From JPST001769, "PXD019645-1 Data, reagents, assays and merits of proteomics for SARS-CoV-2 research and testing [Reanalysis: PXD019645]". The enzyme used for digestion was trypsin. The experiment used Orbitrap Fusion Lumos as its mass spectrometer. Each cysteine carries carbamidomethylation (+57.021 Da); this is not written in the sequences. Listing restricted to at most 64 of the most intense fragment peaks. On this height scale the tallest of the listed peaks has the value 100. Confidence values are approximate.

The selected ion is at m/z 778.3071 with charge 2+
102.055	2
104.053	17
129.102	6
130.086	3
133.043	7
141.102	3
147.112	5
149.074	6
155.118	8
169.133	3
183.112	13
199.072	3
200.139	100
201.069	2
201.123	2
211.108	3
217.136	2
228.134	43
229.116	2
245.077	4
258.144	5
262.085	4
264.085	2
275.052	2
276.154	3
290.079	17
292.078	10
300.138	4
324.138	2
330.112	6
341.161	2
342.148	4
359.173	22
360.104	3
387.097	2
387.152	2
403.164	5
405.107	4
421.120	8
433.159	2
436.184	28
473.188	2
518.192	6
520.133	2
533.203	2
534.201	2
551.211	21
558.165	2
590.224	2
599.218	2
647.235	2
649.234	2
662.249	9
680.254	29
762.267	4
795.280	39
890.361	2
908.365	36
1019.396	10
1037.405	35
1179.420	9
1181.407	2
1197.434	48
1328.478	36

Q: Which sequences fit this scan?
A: NLMCELDEDCEK, 99%

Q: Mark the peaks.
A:
- y1, 147.11
- y2, 276.15
- y3, 436.18
- y4, 551.21
- y5, 680.25
- y6, 795.28
- y7, 908.37
- y8, 1037.41
- y9, 1197.43
- y9^2, 599.22
- y10, 1328.48
- b2, 228.13
- b3, 359.17
- y1-H2O, 129.10
- y1-NH3, 130.09
- y2-H2O, 258.14
- y4-H2O, 533.20
- y5-H2O, 662.25
- y7-H2O, 890.36
- y8-H2O, 1019.40
- y9-H2O, 1179.42
- b2-NH3, 211.11
- b3-H2O, 341.16
- b3-NH3, 342.15
- a2, 200.14
- int LD-CO, 201.12
- int LD, 229.12
- int DE, 245.08
- int CE-CO, 262.09
- int MC-CO, 264.09
- int CE, 290.08
- int MC, 292.08
- int DED, 360.10
- int EDC-H2O, 387.10
- int CEL, 403.16
- int EDC, 405.11
- int MCE, 421.12
- int LDED, 473.19
- int CELD, 518.19
- int DEDC, 520.13
- int LMCE, 534.20
- Imm-E, 102.06
- Imm-M, 104.05
- Imm-C(cam), 133.04